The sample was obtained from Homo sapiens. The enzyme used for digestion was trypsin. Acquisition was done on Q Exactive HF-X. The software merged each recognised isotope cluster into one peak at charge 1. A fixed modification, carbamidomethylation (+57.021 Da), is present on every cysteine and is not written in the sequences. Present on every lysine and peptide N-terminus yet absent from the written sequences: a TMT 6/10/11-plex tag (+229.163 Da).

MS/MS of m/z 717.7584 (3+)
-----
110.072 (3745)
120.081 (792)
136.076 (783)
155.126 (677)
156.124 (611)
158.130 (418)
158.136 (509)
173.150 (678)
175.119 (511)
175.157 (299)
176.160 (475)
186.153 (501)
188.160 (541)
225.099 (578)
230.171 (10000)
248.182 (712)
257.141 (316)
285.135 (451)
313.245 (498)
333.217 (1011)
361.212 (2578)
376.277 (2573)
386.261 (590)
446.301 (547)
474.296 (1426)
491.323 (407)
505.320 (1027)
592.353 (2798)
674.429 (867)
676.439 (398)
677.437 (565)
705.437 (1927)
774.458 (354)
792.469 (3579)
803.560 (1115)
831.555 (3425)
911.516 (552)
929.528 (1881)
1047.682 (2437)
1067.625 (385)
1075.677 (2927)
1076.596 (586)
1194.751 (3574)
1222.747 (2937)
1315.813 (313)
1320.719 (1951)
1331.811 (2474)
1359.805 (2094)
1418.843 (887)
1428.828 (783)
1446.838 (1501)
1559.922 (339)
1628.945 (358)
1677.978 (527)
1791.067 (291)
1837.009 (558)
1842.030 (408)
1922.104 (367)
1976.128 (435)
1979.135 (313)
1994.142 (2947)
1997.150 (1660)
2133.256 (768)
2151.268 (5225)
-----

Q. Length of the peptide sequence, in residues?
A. Residue count: 12.

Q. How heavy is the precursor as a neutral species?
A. 2150.253 Da, which is the difference m/z − 1.00728 multiplied by 3.

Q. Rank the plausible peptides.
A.
1. MIKPFFHSLSEK: 99%

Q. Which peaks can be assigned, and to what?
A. 376.277 = y1, 505.320 = y2, 592.353 = y3, 705.437 = y4, 792.469 = y5, 929.528 = y6, 1076.596 = y7, 1320.719 = y9, 1677.978 = y10, 1791.067 = y11, 361.212 = b1, 474.296 = b2, 831.555 = b3, 1075.677 = b5, 1222.747 = b6, 1359.805 = b7, 1446.838 = b8, 1559.922 = b9, 774.458 = y5-H2O, 911.516 = y6-H2O, 1428.828 = b8-H2O, 1628.945 = b10-H2O, 333.217 = a1, 446.301 = a2, 803.560 = a3, 1047.682 = a5, 1194.751 = a6, 1331.811 = a7, 1418.843 = a8, 2151.268 = precursor, 225.099 = int HS, 257.141 = int FH-CO, 285.135 = int FH, 110.072 = Imm-H, 120.081 = Imm-F, 230.171 = cleaved tag

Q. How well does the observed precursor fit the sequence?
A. The error is +0.1 ppm, given a calculated m/z of 717.7583.

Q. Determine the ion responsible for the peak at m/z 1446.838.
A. Peak m/z 1446.838 -> b8: the first 8 residues (MIKPFFHS), charge 1+.

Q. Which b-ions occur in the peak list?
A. b1, b2, b3, b5, b6, b7, b8 and b9.